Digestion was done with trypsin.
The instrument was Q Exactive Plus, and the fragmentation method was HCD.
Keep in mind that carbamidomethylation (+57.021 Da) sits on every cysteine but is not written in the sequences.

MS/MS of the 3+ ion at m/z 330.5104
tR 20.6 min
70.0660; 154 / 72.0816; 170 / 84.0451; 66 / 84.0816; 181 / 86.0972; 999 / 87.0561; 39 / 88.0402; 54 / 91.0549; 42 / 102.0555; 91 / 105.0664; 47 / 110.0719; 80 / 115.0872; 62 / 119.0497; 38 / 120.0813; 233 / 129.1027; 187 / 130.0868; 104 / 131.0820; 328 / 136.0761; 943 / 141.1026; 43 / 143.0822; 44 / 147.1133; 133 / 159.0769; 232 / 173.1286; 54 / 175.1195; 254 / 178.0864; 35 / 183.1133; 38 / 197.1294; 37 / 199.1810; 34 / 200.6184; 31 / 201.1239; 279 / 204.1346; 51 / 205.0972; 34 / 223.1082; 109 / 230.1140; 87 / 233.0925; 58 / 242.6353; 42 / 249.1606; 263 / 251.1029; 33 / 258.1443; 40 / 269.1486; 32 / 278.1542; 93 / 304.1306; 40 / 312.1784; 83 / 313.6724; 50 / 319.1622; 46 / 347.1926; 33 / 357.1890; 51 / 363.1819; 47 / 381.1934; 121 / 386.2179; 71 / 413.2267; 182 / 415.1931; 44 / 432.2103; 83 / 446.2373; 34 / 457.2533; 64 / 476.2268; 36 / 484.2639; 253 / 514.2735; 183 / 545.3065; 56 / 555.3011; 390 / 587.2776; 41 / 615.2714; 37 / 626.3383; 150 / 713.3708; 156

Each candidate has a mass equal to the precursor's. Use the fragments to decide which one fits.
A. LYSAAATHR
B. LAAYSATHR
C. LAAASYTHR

(A)
Matched b and y ions by option: 11 for A, 5 for B and 3 for C.

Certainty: 99%
Assigned peaks: imm L/I = 86.0972 | imm Y = 136.0761 | y5 = 555.3011 | internal SA-CO = 131.0820 | a2 = 249.1606 | y1 = 175.1195 | y4 = 484.2639 | internal SA = 159.0769 | y3 = 413.2267 | y7 = 713.3708 | y6 = 626.3383 | internal YS-CO = 223.1082 | y5++ = 278.1542 | internal SAA = 230.1140 | y2 = 312.1784 | imm H = 110.0719 | internal AA-CO = 115.0872 | internal YS-H2O = 233.0925 | y7++ = 357.1890 | y6++ = 313.6724 | internal AA = 143.0822 | y4++ = 242.6353 | internal YS = 251.1029 | y5-H2O++ = 269.1486